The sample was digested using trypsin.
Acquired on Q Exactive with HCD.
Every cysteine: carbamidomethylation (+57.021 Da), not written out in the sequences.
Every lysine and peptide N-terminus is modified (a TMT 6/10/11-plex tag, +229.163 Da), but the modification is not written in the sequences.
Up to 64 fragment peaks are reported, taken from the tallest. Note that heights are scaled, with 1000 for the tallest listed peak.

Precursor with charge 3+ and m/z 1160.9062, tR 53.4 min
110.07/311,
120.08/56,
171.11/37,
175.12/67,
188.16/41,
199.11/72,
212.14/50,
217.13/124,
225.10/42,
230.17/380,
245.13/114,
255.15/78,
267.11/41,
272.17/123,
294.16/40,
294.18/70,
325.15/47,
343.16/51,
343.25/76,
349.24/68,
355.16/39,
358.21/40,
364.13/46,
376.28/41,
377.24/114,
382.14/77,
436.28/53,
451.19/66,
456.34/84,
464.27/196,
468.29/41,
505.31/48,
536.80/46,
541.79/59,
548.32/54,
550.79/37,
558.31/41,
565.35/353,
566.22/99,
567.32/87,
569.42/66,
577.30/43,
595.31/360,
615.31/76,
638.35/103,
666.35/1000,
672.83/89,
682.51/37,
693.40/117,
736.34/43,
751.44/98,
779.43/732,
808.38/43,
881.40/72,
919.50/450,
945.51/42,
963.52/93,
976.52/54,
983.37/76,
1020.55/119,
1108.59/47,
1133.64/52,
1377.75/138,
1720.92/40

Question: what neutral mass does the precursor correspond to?
Mass (neutral) 3479.697 Da, computed as (m/z − 1.00728) × 3.

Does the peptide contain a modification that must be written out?
Negative.

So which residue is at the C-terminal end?
That is arginine (R).

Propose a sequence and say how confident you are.
FSMAIPSHEDSGSGEPTGSPFLTPEQPPVPR
Conf.: confident, 99%
Not ruled out: none

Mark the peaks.
110.07 imm. H, 120.08 imm. F, 171.11 int(PT-CO), 175.12 y1, 199.11 int(PT), 217.13 int(PF-CO), 225.10 int(SH), 230.17 whole tag, 245.13 int(PF), 255.15 y2-NH3, 267.11 int(HE), 272.17 y2, 294.18 int(PPV), 343.16 int(PTGS), 349.24 a1, 355.16 int(PEQ), 358.21 int(PFL), 364.13 int(HED-H2O), 377.24 b1, 382.14 int(HED), 436.28 a2, 451.19 int(PSHE), 464.27 b2, 468.29 y4, 541.79 b8-H2O^2, 548.32 y5-NH3, 550.79 b8^2, 558.31 y10-H2O^2, 565.35 y5, 566.22 int(PSHED), 567.32 y10^2, 577.30 b3-H2O, 595.31 b3, 615.31 b9^2, 638.35 a4, 666.35 b4, 672.83 b10^2, 693.40 y6, 751.44 a5, 779.43 b5, 881.40 b15^2, 919.50 y8, 945.51 b7-H2O, 963.52 b7, 1020.55 y9, 1133.64 y10, 1377.75 y12

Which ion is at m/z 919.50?
m/z 919.50: y8, the last 8 residues (PEQPPVPR), charge 1+.

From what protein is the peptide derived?
PGC-1 and ERR-induced regulator in muscle protein 1 (Perm1, Q149B8), residues 512 to 542.

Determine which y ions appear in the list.
y1, y2, y4, y5, y6, y8, y9, y10 and y12.

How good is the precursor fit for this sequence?
That is an error of +2.8 ppm, since the calculated m/z is 1160.9030.